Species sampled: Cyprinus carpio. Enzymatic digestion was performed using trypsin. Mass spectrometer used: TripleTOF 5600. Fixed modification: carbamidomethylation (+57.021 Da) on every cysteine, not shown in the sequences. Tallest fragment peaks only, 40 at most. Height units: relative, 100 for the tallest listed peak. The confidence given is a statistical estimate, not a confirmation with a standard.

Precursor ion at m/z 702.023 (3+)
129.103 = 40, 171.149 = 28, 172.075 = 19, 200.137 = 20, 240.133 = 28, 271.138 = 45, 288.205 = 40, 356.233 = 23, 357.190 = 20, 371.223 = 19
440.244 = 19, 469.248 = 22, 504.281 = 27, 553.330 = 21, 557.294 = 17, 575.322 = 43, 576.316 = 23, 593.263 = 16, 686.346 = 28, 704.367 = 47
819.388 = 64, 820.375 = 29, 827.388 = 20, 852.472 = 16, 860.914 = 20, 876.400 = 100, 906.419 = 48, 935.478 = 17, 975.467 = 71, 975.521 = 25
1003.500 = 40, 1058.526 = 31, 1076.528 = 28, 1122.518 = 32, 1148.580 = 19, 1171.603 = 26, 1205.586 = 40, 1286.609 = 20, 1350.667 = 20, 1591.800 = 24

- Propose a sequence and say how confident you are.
  1. VGNIEIKDLM[+15.9949]VGDEASELR [high]

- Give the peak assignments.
  129.103 a2, 271.138 b3, 288.205 y2, 504.281 y4, 557.294 y5-H2O, 575.322 y5, 686.346 y6-H2O, 704.367 y6, 819.388 y7, 860.914 y15++, 876.400 y8, 975.467 y9, 1122.518 y10, 1171.603 y11-CH4SO, 1591.800 y14

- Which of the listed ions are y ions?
  y2, y4, y5, y6, y7, y8, y9, y10, y14 and y15.

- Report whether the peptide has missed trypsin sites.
  Count: 1. Location: after K7.

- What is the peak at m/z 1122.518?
  m/z 1122.518 = y10; the last 10 residues (MVGDEASELR), charge 1+.

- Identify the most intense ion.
  m/z 876.400 is y8: the last 8 residues (GDEASELR), charge 1+.